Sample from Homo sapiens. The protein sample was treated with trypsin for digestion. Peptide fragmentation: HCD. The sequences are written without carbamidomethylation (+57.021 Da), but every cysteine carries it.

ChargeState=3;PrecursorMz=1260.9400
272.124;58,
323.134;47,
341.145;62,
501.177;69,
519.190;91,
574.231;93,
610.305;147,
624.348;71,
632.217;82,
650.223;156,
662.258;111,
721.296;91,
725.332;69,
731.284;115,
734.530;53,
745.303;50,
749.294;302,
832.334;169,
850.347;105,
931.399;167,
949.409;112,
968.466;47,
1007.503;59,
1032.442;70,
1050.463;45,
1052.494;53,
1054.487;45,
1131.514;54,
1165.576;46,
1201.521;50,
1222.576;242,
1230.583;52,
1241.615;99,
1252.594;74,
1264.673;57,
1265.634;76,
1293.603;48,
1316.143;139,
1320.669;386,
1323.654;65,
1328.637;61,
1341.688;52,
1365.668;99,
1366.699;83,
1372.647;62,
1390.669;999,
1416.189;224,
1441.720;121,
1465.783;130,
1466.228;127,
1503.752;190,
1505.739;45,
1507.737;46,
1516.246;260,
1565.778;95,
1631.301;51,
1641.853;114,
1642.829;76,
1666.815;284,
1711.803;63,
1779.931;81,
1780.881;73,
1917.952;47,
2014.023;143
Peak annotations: y(6) 610.31, y(7) 725.33, y(10) 1054.49, y(12) 1222.58, y(13) 1293.60, y(14) 1390.67, y(15) 1503.75, y(16) 1666.82, y(17) 1779.93, y(19) 2014.02, y(19)(2+) 1007.50, y(24)(2+) 1265.63, y(25)(2+) 1316.14, y(26)(2+) 1365.67, y(27)(2+) 1416.19, y(29)(2+) 1516.25, y(30)(2+) 1565.78, y(31)(2+) 1631.30, b(3) 272.12, b(5) 519.19, b(6) 650.22, b(7) 749.29, b(8) 850.35, b(9) 949.41, b(10) 1050.46, y(14)-18 1372.65, y(29)-17(2+) 1507.74, b(4)-18 341.15, b(5)-18 501.18, b(6)-18 632.22, b(7)-18 731.28, b(8)-18 832.33, b(9)-18 931.40, b(10)-18 1032.44, b(11)-18 1131.51, a(7) 721.30, internal-PHIYI 624.35
Ranking:
1. SPSSCMVTVTVTATSEQPHIYIPAPASELDSSSTTK with an M+1 precursor 0.90
PTMs: only the fixed ones
Molecular formula: C160H259N41O60S2
Calculated mass: 3778.7917 Da
Intensity explained: 69%
Precursor neutral mass: 3779.798 Da (M+1 peak)
Residues the ladder does not order: S1-S3, S4-C5, A13-Q17, P18-H19, P25-A26, S27-L29, S31-K36